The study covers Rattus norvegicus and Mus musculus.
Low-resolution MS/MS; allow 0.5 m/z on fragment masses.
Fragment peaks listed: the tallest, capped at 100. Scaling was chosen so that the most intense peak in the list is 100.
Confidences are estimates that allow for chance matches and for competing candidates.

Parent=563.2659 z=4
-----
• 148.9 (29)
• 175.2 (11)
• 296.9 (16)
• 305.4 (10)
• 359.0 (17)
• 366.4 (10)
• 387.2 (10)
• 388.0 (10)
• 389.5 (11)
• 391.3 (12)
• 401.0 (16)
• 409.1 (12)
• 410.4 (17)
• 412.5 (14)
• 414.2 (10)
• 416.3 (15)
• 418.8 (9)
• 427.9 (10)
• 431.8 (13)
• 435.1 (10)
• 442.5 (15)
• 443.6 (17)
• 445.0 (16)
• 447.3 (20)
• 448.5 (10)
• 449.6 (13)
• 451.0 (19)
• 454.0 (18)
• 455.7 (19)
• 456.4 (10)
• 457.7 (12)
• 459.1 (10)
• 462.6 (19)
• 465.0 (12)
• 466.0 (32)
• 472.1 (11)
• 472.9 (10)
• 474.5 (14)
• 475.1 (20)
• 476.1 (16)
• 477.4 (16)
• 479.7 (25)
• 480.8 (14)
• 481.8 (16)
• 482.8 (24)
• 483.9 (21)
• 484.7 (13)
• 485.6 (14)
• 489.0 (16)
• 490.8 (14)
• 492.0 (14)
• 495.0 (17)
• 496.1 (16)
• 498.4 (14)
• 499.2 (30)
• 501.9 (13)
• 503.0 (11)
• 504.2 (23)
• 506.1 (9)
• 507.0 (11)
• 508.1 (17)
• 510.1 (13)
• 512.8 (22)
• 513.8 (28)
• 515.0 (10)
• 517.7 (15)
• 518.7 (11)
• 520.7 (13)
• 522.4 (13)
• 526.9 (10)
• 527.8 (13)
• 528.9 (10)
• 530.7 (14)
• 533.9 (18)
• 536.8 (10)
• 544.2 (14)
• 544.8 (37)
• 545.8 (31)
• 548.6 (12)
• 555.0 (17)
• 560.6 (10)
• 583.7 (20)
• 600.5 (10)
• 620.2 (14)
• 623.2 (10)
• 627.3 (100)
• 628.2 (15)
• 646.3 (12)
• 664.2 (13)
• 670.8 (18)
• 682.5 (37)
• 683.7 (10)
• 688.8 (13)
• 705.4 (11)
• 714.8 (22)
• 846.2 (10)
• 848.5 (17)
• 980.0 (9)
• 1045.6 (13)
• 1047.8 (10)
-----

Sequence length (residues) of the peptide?
The peptide is 22 residues long.

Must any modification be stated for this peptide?
Yes, report oxidation on M15.

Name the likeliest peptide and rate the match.
RSPATNPVSSSGGGM(+15.99)SDDDKIR
Confidence in the match: very high
Not ruled out: none close

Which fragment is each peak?
175.2 is y1+, 416.3 is y3+, 627.3 is b6+ or y12++, 646.3 is y5+, 670.8 is y13++, 848.5 is y7+

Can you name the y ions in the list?
y1, y3, y5, y7 and y13.

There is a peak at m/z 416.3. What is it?
You are looking at y3+ at m/z 416.3, which corresponds to the last 3 residues (KIR), charge 1+.